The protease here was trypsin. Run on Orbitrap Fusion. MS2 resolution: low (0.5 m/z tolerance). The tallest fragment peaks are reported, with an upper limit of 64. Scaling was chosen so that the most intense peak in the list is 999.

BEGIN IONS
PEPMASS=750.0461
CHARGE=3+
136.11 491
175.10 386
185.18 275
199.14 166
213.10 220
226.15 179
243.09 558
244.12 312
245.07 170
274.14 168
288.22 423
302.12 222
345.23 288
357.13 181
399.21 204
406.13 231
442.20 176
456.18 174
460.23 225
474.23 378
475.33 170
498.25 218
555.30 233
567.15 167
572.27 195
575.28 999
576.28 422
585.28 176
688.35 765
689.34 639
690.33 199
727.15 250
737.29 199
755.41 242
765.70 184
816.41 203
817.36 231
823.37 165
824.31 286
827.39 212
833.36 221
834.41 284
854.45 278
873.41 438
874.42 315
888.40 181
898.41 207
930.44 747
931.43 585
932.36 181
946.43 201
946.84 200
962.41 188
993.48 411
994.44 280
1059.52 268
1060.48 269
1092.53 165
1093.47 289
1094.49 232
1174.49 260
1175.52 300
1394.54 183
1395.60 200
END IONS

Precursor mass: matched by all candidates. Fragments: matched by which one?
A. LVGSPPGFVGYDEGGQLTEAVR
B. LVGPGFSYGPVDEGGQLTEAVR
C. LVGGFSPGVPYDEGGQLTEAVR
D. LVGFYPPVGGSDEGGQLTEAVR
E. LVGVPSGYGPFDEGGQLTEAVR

A, sequence LVGSPPGFVGYDEGGQLTEAVR.

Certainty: 0.99
Ion assignments: {"136.11": "imm Y", "175.10": "y1", "185.18": "a2", "213.10": "b2", "274.14": "y2", "288.22": "y5^2+", "345.23": "y3", "357.13": "b4", "456.18": "y4-H2O or b10^2+", "474.23": "y4", "575.28": "y5", "576.28": "y5 iso1", "688.35": "y6", "737.29": "b8-H2O", "755.41": "b8", "816.41": "y7", "854.45": "b9", "873.41": "y8", "874.42": "y8 iso1", "888.40": "b18^2+", "898.41": "y17^2+", "930.44": "y9", "946.43": "y18^2+", "1059.52": "y10", "1174.49": "y11", "1394.54": "y13", "1395.60": "y13 iso1"}